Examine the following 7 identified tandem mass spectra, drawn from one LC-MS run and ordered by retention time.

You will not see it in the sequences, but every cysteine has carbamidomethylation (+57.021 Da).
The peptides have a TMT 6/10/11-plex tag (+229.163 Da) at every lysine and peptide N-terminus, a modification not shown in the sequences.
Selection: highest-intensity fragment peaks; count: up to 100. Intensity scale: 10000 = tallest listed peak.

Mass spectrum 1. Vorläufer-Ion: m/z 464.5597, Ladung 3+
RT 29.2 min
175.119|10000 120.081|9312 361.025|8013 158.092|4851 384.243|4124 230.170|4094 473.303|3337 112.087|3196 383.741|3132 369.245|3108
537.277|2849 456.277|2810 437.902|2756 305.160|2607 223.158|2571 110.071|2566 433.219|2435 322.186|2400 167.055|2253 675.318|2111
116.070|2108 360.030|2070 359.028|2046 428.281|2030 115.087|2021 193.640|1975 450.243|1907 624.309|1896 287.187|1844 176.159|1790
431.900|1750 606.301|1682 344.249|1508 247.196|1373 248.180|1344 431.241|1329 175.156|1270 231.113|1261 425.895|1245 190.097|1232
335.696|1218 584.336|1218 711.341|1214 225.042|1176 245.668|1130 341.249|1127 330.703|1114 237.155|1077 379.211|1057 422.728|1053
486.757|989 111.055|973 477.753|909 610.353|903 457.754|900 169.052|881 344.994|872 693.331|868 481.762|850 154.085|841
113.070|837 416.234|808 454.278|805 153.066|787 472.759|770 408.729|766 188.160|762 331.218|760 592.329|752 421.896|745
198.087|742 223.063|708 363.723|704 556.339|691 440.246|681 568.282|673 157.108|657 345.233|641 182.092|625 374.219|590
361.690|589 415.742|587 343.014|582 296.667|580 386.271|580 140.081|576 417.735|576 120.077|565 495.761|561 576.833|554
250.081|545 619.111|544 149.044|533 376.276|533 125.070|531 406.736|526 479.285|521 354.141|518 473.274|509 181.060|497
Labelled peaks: 175.119 y1 | 322.186 y2 | 450.243 y3 | 537.277 y4 | 624.309 y5 | 386.271 b1 | 193.640 b1(2+) | 473.303 b2 | 237.155 b2(2+) | 157.108 y1-18 | 158.092 y1-17 | 305.160 y2-17 | 433.219 y3-17 | 606.301 y5-18 | 693.331 y6-98 | 456.277 b2-17 | 584.336 b3-17 | 335.696 b4-98(2+) | 379.211 b5-98(2+) | 422.728 b6-98(2+) | 486.757 b7-98(2+) | 431.900 prec-98(3+) | 112.087 Imm-R-17 | 120.081 Imm-F | 230.170 whole tag
Proposed peptide: RSQS(ph)SSQFR
Probability: 95%
Modifications: phosphorylation on S4
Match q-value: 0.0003
Source protein: Serine/threonine-protein phosphatase 2A 56 kDa regulatory subunit epsilon isoform (PPP2R5E, Q16537)
Order not shown by the fragments: Q3-S4

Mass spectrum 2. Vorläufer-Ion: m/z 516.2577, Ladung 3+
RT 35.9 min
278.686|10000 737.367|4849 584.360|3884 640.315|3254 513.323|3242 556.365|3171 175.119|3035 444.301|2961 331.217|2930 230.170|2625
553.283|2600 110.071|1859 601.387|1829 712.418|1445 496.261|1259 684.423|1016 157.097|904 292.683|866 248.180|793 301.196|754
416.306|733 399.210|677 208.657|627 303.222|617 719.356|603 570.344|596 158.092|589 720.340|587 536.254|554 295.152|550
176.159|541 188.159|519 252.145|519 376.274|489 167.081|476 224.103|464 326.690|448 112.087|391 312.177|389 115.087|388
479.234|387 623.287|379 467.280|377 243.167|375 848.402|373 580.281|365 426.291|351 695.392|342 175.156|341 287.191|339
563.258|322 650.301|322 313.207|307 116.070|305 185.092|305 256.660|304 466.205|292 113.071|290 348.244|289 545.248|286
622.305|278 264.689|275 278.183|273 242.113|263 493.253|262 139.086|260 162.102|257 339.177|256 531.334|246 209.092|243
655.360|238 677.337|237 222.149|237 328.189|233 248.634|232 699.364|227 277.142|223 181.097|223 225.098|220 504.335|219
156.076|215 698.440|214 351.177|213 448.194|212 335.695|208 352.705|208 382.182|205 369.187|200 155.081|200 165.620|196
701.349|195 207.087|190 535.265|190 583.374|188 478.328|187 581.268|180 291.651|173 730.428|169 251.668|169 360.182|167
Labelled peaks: 175.119 y1 | 312.177 y2 | 399.210 y3 | 496.261 y4 | 248.634 y4(2+) | 553.283 y5 | 277.142 y5(2+) | 640.315 y6 | 737.367 y7 | 369.187 y7(2+) | 331.217 b1 | 444.301 b2 | 158.092 y1-17 | 295.152 y2-17 | 382.182 y3-17 | 479.234 y4-17 | 536.254 y5-17 | 622.305 y6-18 | 623.287 y6-17 | 719.356 y7-18 | 720.340 y7-17 | 360.182 y7-18(2+) | 848.402 y8-17 | 426.291 b2-18 | 513.323 b3-98 | 584.360 b4-98 | 712.418 b5-98 | 303.222 a1 | 416.306 a2 | 155.081 int(GP) | 157.097 int(PS-28) | 167.081 int(PS-18) | 185.092 int(PS) | 207.087 int(SH-18) | 224.103 int(PSG-18) | 225.098 int(SH) | 242.113 int(PSG) | 563.258 int(PSGPSH) | 110.071 Imm-H | 112.087 Imm-R-17 | 230.170 whole tag
Proposed peptide: TIS(ph)AQPSGPSHR
Probability: 99%
Modifications: phosphorylation on S3
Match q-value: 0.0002
Source protein: Membrane-associated phosphatidylinositol transfer protein 2 (PITPNM2, Q9BZ72)
Order not shown by the fragments: S3-Q5

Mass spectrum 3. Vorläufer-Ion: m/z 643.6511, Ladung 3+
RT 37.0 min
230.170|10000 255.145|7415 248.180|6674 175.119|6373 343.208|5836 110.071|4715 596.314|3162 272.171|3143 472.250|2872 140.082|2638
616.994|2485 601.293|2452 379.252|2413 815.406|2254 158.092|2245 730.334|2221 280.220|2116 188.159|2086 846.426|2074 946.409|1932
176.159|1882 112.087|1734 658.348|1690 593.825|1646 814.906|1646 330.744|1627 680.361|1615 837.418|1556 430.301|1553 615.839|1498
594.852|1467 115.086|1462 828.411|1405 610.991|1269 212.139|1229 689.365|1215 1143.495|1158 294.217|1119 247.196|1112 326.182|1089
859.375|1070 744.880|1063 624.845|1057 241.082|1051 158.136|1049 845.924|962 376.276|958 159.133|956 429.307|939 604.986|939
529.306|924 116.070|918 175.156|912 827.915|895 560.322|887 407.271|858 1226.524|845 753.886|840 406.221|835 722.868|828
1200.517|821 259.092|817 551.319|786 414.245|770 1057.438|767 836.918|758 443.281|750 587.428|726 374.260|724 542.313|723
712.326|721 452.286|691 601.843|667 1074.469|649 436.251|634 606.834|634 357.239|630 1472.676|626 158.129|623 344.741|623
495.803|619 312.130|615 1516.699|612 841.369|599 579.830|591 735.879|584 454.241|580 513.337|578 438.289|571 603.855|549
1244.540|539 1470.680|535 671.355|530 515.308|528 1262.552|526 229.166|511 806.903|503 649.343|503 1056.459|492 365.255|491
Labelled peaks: 175.119 y1 | 272.171 y2 | 343.208 y3 | 472.250 y4 | 601.293 y5 | 730.334 y6 | 859.375 y7 | 946.409 y8 | 1074.469 y9 | 587.428 b1 | 294.217 b1(2+) | 344.741 b2(2+) | 158.092 y1-17 | 255.145 y2-17 | 326.182 y3-17 | 454.241 y4-18 | 712.326 y6-18 | 841.369 y7-18 | 1056.459 y9-18 | 1057.438 y9-17 | 1143.495 y10-98 | 1244.540 y11-98 | 379.252 b3-98(2+) | 443.281 b4-98(2+) | 551.319 b6-98(2+) | 615.839 b7-98(2+) | 680.361 b8-98(2+) | 744.880 b9-98(2+) | 610.991 prec-98(3+) | 112.087 Imm-R-17 | 230.170 whole tag
Proposed peptide: KTS(ph)QSEEEEAPR
Probability: 98%
Modifications: phosphorylation on S3
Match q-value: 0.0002
Source protein: [F-actin]-monooxygenase MICAL3 (MICAL3, Q7RTP6)
Order not shown by the fragments: none

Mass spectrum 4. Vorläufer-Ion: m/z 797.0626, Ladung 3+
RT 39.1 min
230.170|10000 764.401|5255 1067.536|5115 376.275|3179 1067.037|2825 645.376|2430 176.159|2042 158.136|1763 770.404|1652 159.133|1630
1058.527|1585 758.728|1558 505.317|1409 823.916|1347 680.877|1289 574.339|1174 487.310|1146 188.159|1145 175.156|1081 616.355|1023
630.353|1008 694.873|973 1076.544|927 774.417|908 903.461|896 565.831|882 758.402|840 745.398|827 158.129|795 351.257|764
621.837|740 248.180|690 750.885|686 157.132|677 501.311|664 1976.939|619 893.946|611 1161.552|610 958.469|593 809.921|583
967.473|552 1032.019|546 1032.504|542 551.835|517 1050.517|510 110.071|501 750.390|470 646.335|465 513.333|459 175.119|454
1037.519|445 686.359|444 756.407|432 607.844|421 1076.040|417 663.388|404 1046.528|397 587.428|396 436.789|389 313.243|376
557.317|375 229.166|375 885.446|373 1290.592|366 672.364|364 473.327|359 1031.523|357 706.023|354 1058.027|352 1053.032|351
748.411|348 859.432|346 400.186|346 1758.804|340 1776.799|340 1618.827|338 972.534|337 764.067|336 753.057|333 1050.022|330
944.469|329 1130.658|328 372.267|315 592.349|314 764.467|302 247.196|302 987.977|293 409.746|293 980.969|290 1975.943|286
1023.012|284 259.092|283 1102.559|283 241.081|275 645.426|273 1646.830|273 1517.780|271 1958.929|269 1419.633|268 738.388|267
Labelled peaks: 376.275 y1 | 505.317 y2 | 587.428 b1 | 372.267 b2(2+) | 436.789 b3(2+) | 501.311 b4(2+) | 1130.658 b5 | 565.831 b5(2+) | 630.353 b6(2+) | 694.873 b7(2+) | 1517.780 b8 | 1646.830 b9 | 823.916 b9(2+) | 859.432 b10(2+) | 487.310 y2-18 | 574.339 y3-98 | 645.376 y4-98 | 774.417 y5-98 | 903.461 y6-98 | 1032.504 y7-98 | 1161.552 y8-98 | 1290.592 y9-98 | 1419.633 y10-98 | 557.317 b5-17(2+) | 621.837 b6-17(2+) | 686.359 b7-17(2+) | 750.390 b8-18(2+) | 750.885 b8-17(2+) | 893.946 b11-98(2+) | 958.469 b12-98(2+) | 1618.827 a9 | 764.401 prec-98(3+) | 230.170 whole tag
Proposed peptide: KREEEEEEEAS(ph)EK
Probability: 99%
Modifications: phosphorylation on S11
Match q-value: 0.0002
Source protein: Pre-mRNA-splicing factor ATP-dependent RNA helicase DHX16 (DHX16, O60231)
Order not shown by the fragments: none

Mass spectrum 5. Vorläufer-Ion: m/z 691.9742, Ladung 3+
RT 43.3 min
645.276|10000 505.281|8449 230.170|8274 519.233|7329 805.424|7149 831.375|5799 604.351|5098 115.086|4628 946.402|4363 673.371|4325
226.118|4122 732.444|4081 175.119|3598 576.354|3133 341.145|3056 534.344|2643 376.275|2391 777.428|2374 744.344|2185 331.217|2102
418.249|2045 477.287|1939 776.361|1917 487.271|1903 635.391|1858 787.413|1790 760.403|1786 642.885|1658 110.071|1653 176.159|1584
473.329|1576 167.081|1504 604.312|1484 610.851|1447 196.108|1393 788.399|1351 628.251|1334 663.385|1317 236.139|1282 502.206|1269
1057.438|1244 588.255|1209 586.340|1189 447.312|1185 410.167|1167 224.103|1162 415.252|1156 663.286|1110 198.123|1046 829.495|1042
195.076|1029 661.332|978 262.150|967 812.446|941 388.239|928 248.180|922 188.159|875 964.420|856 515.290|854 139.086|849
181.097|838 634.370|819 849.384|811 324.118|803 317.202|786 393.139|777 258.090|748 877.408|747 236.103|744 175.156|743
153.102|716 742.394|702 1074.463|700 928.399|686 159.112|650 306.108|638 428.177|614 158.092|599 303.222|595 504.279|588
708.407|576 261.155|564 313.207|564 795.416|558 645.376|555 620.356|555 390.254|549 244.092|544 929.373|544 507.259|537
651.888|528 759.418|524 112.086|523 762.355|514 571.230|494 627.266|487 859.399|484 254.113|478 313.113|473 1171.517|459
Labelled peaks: 175.119 y1 | 262.150 y2 | 519.233 y4 | 331.217 b1 | 418.249 b2 | 505.281 b3 | 604.351 b4 | 805.424 b6 | 158.092 y1-17 | 502.206 y4-17 | 588.255 y5-98 | 645.276 y6-98 | 744.344 y7-98 | 831.375 y8-98 | 946.402 y9-98 | 1074.463 y10-98 | 1171.517 y11-98 | 487.271 b3-18 | 586.340 b4-18 | 673.371 b5-18 | 787.413 b6-18 | 788.399 b6-17 | 303.222 a1 | 390.254 a2 | 477.287 a3 | 576.354 a4 | 777.428 a6 | 198.123 int(PQ-28) | 226.118 int(PQ) | 244.092 int(QD) | 258.090 int(PC) | 341.145 int(PQD) | 428.177 int(PQDS) | 112.086 Imm-R-17 | 230.170 whole tag
Proposed peptide: TSSVSNPQDSVGS(ph)PCSR
Probability: 98%
Modifications: phosphorylation on S13
Source protein: Paxillin (PXN, P49023)
Order not shown by the fragments: S5-N6, P7-S13, P14-C15

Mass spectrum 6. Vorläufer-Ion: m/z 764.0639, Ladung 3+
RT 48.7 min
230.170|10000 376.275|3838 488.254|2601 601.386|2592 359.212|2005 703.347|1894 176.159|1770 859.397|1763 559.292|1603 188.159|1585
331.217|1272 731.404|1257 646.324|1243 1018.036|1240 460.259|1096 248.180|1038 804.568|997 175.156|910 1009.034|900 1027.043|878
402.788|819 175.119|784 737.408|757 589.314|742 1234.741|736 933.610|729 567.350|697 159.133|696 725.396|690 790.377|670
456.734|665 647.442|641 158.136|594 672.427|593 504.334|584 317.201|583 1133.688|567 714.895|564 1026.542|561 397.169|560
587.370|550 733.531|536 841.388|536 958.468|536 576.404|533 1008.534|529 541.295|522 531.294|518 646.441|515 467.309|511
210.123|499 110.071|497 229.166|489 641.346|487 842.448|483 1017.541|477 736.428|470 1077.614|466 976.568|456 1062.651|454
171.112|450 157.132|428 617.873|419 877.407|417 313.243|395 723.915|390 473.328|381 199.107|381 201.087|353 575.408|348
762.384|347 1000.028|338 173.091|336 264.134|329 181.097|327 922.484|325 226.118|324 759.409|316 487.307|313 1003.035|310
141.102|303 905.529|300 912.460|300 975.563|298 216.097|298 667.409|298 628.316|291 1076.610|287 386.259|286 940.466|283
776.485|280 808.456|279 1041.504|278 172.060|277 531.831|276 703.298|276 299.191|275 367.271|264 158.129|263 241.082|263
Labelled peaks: 376.275 y1 | 733.531 y2 | 367.271 y2(2+) | 804.568 y3 | 402.788 y3(2+) | 933.610 y4 | 467.309 y4(2+) | 1062.651 y5 | 531.831 y5(2+) | 1133.688 y6 | 567.350 y6(2+) | 1234.741 y7 | 617.873 y7(2+) | 667.409 y8(2+) | 359.212 b1 | 488.254 b2 | 559.292 b3 | 646.324 b4 | 703.347 b5 | 790.377 b6 | 628.316 b4-18 | 859.397 b7-98 | 958.468 b8-98 | 331.217 a1 | 460.259 a2 | 531.294 a3 | 762.384 a6 | 731.404 prec-98(3+) | 216.097 int(ASG) | 230.170 whole tag
Proposed peptide: EEASGSS(ph)VTAEEAKK
Probability: 95%
Modifications: phosphorylation on S7
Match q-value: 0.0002
Source protein: X-ray repair cross-complementing protein 5 (XRCC5, P13010)
Order not shown by the fragments: none

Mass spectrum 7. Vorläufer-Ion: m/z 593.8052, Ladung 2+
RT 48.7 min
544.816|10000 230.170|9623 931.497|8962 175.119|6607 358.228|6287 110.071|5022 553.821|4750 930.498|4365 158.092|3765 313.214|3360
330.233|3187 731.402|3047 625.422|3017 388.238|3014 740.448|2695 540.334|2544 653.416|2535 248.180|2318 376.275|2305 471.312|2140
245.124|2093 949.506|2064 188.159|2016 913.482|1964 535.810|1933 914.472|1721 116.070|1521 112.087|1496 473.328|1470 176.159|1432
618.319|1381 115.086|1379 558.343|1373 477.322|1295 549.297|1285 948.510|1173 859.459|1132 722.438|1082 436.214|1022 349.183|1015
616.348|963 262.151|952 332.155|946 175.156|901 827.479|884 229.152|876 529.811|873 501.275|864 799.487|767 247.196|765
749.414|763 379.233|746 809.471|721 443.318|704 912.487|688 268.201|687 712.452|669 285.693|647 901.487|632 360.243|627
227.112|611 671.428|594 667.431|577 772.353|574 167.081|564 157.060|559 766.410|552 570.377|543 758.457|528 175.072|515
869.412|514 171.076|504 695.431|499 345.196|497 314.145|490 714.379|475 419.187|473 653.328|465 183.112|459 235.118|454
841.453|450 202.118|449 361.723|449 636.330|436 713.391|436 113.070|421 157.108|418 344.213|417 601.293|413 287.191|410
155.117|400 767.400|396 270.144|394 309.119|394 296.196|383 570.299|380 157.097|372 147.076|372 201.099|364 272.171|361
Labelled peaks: 175.119 y1 | 262.151 y2 | 349.183 y3 | 436.214 y4 | 549.297 y5 | 358.228 b1 | 471.312 b2 | 157.108 y1-18 | 158.092 y1-17 | 245.124 y2-17 | 332.155 y3-17 | 419.187 y4-17 | 618.319 y6-98 | 731.402 y7-98 | 540.334 b3-98 | 653.416 b4-98 | 740.448 b5-98 | 827.479 b6-98 | 330.233 a1 | 443.318 a2 | 544.816 prec-98(2+) | 112.087 Imm-R-17 | 230.170 whole tag
Proposed peptide: QLS(ph)LSSSR
Probability: 98%
Modifications: phosphorylation on S3
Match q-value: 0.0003
Source protein: LIM domain-containing protein 1 (LIMD1, Q9UGP4)
Order not shown by the fragments: none

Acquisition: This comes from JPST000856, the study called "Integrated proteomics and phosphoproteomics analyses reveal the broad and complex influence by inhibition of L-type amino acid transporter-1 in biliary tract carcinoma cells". The sample derives from Homo sapiens. Protease for the digest: trypsin. Data were collected on Q Exactive.